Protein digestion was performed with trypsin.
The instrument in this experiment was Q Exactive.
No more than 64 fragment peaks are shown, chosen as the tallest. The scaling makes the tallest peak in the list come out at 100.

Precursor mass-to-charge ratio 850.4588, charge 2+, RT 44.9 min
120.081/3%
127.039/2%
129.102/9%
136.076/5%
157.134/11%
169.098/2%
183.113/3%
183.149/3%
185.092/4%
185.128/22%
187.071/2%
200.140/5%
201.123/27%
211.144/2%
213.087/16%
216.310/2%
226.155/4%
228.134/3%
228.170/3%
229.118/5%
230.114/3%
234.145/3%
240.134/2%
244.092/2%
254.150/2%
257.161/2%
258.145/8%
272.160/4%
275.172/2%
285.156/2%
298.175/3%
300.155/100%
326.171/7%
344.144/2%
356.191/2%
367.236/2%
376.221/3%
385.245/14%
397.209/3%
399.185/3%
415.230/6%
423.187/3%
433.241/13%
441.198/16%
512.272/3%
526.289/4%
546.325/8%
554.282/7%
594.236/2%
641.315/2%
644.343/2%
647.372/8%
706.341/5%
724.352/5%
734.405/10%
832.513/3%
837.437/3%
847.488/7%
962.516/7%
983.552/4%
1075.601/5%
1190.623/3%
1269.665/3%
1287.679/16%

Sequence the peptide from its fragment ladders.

A precursor at m/z 850.4588 with charge 2+ means a neutral mass of 1698.903 Da.

Starting from water plus a proton (19.018), the y series reads from the C-terminus:
y2 275.172: +256.154 = a gap consistent with K + Q
y3 376.221: +101.049 = T
y4 433.241: +57.020 = G
y5 546.325: +113.084 = L/I
y6 647.372: +101.047 = T
y7 734.405: +87.033 = S
y8 847.488: +113.083 = L/I
y9 962.516: +115.028 = D
y10 1075.601: +113.085 = L/I
y11 1190.623: +115.022 = D
y12 1287.679: +97.056 = P
The last y ion falls 412.23 short of MH+, which corresponds to a stretch that the mass alone does not identify

b series, reading in from the N-terminus, initial value a proton (1.007):
b2 185.128: +184.121 = a gap consistent with A + L/I
b3 300.155: +115.027 = D

Given the precursor mass, the b ion at 300.155 and the y ion at 1287.679 break bonds that are 113.08 apart: L/I

Putting the steps together: [184.121 Da]DLPDLDLSTLGT[256.154 Da]. This is not a full sequence. Leu and Ile weigh the same, so both are written L.

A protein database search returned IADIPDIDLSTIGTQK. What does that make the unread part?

- IA: calculated 184.121, observed 184.121
- QK: calculated 256.154, observed 256.154
Total: 1698.904 Da calculated, 1698.903 Da from the precursor.

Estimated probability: 99%
Fragment ions: y1-H2O (129.102), a2 (157.134), internal LS-H2O (183.113), internal IP-CO (183.149), internal PD-CO (185.092), b2 (185.128), internal AD (187.071), internal LS (201.123), internal IP (211.144), internal PD (213.087), internal DI (229.118), internal TQ (230.114), y2-H2O (257.161), y2-NH3 (258.145), a3 (272.160), y2 (275.172), b3 (300.155), internal DIP (326.171), internal DID (344.144), y3 (376.221), internal ADIP (397.209), y4-H2O (415.230), y4 (433.241), internal DIPD (441.198), y5 (546.325), internal PDIDL (554.282), internal PDIDLS (641.315), y12++ (644.343), y6 (647.372), y7 (734.405), y8 (847.488), y9 (962.516), y10 (1075.601), y11 (1190.623), y12-H2O (1269.665), y12 (1287.679)